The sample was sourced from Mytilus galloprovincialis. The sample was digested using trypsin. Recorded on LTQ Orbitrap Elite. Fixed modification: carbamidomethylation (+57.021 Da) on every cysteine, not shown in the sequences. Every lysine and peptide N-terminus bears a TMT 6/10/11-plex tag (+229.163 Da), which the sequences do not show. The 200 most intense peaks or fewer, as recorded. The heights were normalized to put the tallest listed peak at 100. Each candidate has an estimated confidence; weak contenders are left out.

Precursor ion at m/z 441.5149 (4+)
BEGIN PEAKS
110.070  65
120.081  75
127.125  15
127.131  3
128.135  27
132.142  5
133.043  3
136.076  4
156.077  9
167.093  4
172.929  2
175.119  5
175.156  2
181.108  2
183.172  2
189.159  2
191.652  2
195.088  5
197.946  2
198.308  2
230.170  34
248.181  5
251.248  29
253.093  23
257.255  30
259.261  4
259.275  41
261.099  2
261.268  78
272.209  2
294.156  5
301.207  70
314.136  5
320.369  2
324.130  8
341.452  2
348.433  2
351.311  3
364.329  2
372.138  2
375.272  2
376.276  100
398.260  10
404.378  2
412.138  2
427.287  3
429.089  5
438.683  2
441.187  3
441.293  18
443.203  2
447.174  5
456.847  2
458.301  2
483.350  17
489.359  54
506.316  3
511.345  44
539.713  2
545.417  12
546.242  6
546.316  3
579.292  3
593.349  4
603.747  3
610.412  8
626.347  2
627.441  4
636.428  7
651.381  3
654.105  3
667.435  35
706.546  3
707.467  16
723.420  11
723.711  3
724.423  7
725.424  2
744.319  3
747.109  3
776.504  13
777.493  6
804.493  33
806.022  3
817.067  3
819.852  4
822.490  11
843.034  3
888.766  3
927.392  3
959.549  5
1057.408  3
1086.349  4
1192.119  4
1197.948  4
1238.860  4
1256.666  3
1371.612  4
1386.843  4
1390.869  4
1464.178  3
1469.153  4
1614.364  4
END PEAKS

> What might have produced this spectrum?
APIVGHHDAFLK 0.99

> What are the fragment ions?
imm H 110.070
imm F 120.081
tag reporter 127.125
tag reporter 127.131
tag reporter 128.135
internal GH-CO 167.093
internal GH 195.088
whole tag 230.170
internal HD 253.093
internal VGH 294.156
b1 301.207
internal HDA 324.130
y1 376.276
b2 398.260
internal GHHD 447.174
a3 483.350
y2 489.359
b3 511.345
b4 610.412
y3 636.428
b5 667.435
y4 707.467
a6 776.504
b6 804.493
y5 822.490
y6 959.549
b10-H2O 1256.666

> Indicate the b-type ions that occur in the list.
b1, b2, b3, b4, b5 and b6.

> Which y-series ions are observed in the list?
y1, y2, y3, y4, y5 and y6.